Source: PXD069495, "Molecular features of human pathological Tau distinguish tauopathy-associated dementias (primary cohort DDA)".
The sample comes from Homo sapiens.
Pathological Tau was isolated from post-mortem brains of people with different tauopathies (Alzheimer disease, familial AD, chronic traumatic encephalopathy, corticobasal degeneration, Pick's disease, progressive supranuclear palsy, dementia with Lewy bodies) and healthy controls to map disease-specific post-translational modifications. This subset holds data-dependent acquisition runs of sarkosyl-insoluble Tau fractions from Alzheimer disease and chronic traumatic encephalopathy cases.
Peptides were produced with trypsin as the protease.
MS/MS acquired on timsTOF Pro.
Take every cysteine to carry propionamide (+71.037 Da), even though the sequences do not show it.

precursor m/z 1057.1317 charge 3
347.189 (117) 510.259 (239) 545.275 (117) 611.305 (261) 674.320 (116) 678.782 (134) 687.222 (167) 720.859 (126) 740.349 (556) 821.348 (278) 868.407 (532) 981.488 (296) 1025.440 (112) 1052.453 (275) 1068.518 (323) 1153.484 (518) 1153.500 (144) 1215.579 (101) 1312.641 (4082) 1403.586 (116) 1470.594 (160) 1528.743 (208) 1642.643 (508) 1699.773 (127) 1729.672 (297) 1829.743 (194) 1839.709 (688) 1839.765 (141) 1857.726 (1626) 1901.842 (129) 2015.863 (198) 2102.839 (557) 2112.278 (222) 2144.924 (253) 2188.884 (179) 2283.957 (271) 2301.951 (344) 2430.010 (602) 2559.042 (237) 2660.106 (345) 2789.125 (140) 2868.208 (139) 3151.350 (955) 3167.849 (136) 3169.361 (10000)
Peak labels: [(347.189, "y3"), (510.259, "y4"), (545.275, "b4"), (611.305, "y5"), (674.320, "b5"), (720.859, "y12++"), (740.349, "y6"), (821.348, "b6"), (868.407, "y7"), (981.488, "y8"), (1025.440, "b8"), (1068.518, "y9"), (1153.500, "b9"), (1215.579, "y10"), (1312.641, "y11"), (1403.586, "b24-NH3++"), (1470.594, "b12"), (1642.643, "b14"), (1699.773, "y15"), (1729.672, "b15"), (1839.709, "b16-H2O"), (1857.726, "b16"), (1901.842, "y17"), (2144.924, "y19"), (2188.884, "b19"), (2283.957, "b20-H2O"), (2301.951, "b20"), (2430.010, "b21"), (2559.042, "b22"), (2660.106, "b23"), (3169.361, "parent")]
Proposed peptide: CKLEEM(+15.99)GFQDSDGDSQPFSLQETYEAK - 99%
Modified residues: oxidation on M6 | Elemental formula: C134H201N33O52S2 | Calculated monoisotopic mass: 3168.3540 Da | Error: +6.1 ppm | Share of listed intensity explained: 85% | From protein: Septin-8 (SEPTIN8, Q92599) | Position in protein: 303-329 | Organism: Homo sapiens | Precursor neutral mass: 3168.373 Da | Residues whose order the peaks leave open: C1-E4, G7-F8, S11-D12, G13-D14, E25-K27